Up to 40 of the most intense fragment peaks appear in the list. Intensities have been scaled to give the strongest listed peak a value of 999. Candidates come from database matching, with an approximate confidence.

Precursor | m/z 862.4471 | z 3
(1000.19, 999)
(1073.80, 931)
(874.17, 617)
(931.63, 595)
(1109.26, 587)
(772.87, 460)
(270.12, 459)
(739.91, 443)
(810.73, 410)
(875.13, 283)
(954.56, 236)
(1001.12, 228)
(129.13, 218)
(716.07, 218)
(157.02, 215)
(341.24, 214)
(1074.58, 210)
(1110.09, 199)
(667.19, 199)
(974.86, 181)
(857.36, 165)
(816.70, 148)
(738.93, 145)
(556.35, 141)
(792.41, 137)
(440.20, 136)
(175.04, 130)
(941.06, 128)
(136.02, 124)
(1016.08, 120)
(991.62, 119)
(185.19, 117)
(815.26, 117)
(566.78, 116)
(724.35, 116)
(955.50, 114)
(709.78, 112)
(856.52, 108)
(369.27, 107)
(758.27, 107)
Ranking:
#1 GVLVAFHDNRPPNVDGLFAYVER | confident
Modifications: none
Calculated mass: 2584.3187 Da
Error: +0.3 ppm
Intensity explained: 80%
Bonds covered: 12 of 22
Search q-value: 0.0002
Source protein: Transcription-repair-coupling factor (mfd, A0ABU5LNW5)
Protein positions: 1092-1114
Order taken from the database: G1-V2, N9-R10, P11-N13, V14-D15, G16-F18, A19-E22
Ion assignments:
  175.04 y1+
  954.56 y8+
  738.93 y13++
  874.17 y15++
  931.63 y16++
  1000.19 y17++
  667.19 y17+++
  1073.80 y18++
  716.07 y18+++
  1109.26 y19++
  739.91 y19+++
  772.87 y20+++
  810.73 y21+++
  157.02 b2+
  270.12 b3+
  369.27 b4+
  185.19 b4++
  440.20 b5+
  724.35 b7+
  709.78 b13++
  974.86 b18++
  129.13 a2+
  341.24 a4+
  816.70 b15++ or y14++
  856.52 precursor-H2O+++
  136.02 imm Y
  955.50 y8+ 13C

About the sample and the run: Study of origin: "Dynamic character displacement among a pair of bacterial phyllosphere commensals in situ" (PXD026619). Organisms in this study: Rhizobium sp. Leaf68 and Sphingomonas sp. Leaf257. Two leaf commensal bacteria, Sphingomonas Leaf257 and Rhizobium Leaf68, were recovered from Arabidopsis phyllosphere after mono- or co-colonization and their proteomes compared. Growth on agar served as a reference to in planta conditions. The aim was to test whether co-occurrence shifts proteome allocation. The proteins were cleaved with trypsin. Acquisition: HCD on Orbitrap Fusion. Fragment m/z values are accurate only to about 0.5.